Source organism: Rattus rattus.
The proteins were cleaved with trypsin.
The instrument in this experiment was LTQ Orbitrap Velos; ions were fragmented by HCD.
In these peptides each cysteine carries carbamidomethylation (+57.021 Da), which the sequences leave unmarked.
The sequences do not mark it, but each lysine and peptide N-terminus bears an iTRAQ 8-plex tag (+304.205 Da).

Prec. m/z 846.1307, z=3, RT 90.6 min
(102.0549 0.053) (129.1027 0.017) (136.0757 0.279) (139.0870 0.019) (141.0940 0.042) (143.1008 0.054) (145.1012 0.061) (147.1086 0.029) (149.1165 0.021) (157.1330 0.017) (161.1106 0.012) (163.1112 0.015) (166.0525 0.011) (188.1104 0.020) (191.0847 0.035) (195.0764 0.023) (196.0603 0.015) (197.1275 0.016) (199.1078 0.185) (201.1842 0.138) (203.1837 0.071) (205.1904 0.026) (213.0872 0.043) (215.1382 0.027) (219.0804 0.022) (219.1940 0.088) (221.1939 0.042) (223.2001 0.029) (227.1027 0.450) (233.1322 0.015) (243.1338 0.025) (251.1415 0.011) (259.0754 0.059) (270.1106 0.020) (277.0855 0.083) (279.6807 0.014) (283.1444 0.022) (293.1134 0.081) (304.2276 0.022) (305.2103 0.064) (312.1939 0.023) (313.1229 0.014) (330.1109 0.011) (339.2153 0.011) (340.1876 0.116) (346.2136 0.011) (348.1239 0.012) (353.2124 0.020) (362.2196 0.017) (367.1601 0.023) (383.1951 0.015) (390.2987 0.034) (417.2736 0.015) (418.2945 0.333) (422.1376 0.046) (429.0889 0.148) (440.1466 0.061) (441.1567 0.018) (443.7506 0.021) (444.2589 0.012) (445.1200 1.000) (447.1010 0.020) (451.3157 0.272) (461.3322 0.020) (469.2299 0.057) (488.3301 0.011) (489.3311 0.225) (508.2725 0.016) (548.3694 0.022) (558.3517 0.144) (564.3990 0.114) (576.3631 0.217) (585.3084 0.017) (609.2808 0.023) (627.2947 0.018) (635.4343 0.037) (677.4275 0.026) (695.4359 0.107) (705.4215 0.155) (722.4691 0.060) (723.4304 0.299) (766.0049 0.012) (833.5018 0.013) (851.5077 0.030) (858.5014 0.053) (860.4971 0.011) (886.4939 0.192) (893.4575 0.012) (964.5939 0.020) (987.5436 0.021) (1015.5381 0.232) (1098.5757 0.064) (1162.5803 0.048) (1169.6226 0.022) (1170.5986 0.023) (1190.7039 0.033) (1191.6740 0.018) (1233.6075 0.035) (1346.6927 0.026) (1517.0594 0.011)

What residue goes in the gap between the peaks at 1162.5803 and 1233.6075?
A gap of 71.0272 fits alanine (A), residue mass 71.0371.

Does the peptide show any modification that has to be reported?
Reportable modification: yes; oxidation on M7.

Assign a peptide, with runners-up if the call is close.
LASFYEM[Oxidation]AIPEIESAIK
P(correct): 99%

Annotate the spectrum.
- y(1) +K, 451.3157
- y(2) +I, 564.3990
- y(3) +A, 635.4343
- y(4) +S, 722.4691
- y(5) +E, 851.5077
- y(6) +I, 964.5939
- b(1) +L, 418.2945
- b(2) +A, 489.3311
- b(3) +S, 576.3631
- b(4) +F, 723.4304
- b(5) +Y, 886.4939
- b(6) +E, 1015.5381
- b(7) +M[Oxidation], 1162.5803
- b(8) +A, 1233.6075
- b(9) +I, 1346.6927
- y(5)-H2O, 833.5018
- b(3)-H2O, 558.3517
- b(4)-H2O, 705.4215
- b(7)-CH4SO, 1098.5757
- b(8)-CH4SO, 1169.6226
- a(1), 390.2987
- a(2), 461.3322
- a(3), 548.3694
- a(4), 695.4359
- a(5), 858.5014
- a(6), 987.5436
- internal-M[Oxidation]A-CO, 191.0847
- internal-PE-CO, 199.1078
- internal-EI-CO, 215.1382
- internal-M[Oxidation]A, 219.0804
- internal-PE, 227.1027
- internal-EI, 243.1338
- internal-EM[Oxidation]-H2O, 259.0754
- internal-EM[Oxidation], 277.0855
- internal-YE, 293.1134
- internal-EM[Oxidation]A-H2O, 330.1109
- internal-IPE, 340.1876
- internal-EM[Oxidation]A, 348.1239
- internal-YEM[Oxidation]-H2O, 422.1376
- internal-YEM[Oxidation], 440.1466
- internal-PEIE, 469.2299
- internal-PEIESA, 627.2947
- immonium E, 102.0549
- immonium Y, 136.0757
- tag ion, 305.2103
- internal-YEM[Oxidation] 13C, 441.1567

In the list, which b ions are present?
b1, b2, b3, b4, b5, b6, b7, b8 and b9.

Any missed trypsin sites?
No, none.